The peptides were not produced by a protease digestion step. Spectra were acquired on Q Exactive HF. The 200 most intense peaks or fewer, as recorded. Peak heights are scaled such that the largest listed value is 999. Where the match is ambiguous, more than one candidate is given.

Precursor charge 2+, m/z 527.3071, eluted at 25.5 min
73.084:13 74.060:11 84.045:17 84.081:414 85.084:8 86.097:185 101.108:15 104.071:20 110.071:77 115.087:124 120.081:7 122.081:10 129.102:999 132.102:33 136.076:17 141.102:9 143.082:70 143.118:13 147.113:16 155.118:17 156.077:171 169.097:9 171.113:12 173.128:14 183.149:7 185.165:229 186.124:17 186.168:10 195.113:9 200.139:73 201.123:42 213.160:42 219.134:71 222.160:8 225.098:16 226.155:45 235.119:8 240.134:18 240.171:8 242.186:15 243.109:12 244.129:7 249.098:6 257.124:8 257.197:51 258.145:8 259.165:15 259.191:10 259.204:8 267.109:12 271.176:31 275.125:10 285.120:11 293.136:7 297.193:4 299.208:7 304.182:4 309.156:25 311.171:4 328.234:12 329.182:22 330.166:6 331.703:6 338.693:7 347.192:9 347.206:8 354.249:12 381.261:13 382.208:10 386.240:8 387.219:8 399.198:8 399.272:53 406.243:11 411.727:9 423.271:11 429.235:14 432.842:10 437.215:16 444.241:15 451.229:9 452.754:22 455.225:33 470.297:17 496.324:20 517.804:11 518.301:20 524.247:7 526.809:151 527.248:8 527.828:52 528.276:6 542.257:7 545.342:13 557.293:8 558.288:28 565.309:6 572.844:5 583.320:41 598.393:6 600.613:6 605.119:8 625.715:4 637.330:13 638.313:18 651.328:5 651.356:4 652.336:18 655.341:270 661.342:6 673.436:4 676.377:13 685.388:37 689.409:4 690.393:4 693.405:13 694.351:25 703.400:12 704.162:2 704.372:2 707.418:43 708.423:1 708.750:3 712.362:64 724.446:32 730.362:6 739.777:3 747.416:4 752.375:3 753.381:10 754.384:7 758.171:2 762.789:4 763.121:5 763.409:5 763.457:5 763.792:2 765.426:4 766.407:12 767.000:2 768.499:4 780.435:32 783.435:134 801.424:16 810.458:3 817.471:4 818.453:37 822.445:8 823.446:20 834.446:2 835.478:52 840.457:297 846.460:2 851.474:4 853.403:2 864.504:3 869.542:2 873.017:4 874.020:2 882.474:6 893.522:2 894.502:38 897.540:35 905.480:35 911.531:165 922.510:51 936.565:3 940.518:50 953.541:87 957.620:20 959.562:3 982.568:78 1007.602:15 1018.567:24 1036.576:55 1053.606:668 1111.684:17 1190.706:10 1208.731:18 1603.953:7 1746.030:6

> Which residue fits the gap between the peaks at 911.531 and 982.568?
Measured gap 71.037 versus residue mass 71.037: a match to alanine (A).

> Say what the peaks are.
{"84.045": "Q-NH3 immonium", "84.081": "K-NH3 immonium", "85.084": "K-NH3 immonium M+1", "86.097": "L/I immonium", "101.108": "K immonium", "115.087": "a(2)", "132.102": "y(1)", "143.082": "b(2)", "201.123": "y(2)-H2O", "219.134": "y(2)", "271.176": "b(3)", "297.193": "b(6)^2", "309.156": "int(PPN)", "328.234": "int(AKK)", "329.182": "y(3)-H2O", "330.166": "y(3)-NH3", "347.192": "y(3)", "354.249": "int(KKP)", "381.261": "b(4)-H2O", "399.272": "b(4)", "437.215": "int(PPNQ)", "452.754": "b(9)-H2O^2", "496.324": "b(5)", "518.301": "precursor-H2O^2", "524.247": "int(PPNQS)", "558.288": "y(5)", "637.330": "y(6)-H2O", "638.313": "y(6)-NH3", "655.341": "y(6)", "689.409": "b(7)-H2O", "690.393": "b(7)-NH3", "707.418": "b(7)", "708.423": "b(7) M+1", "765.426": "y(7)-H2O", "766.407": "y(7)-NH3", "783.435": "y(7)", "817.471": "b(8)-H2O", "818.453": "b(8)-NH3", "835.478": "b(8)", "893.522": "y(8)-H2O", "894.502": "y(8)-NH3", "905.480": "b(9)-NH3", "911.531": "y(8)", "922.510": "b(9)", "982.568": "y(9)", "1053.606": "precursor"}

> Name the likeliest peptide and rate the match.
1. AAKKPPNQSL (99%)

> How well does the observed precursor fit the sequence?
Taking 527.3062 as the calculated m/z, the error equals +1.7 ppm.

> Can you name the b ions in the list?
b2, b3, b4, b5, b6, b7, b8 and b9.

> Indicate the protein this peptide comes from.
Mitotic deacetylase-associated SANT domain protein (MIDEAS, Q6PJG2, Homo sapiens), residues 203 to 212.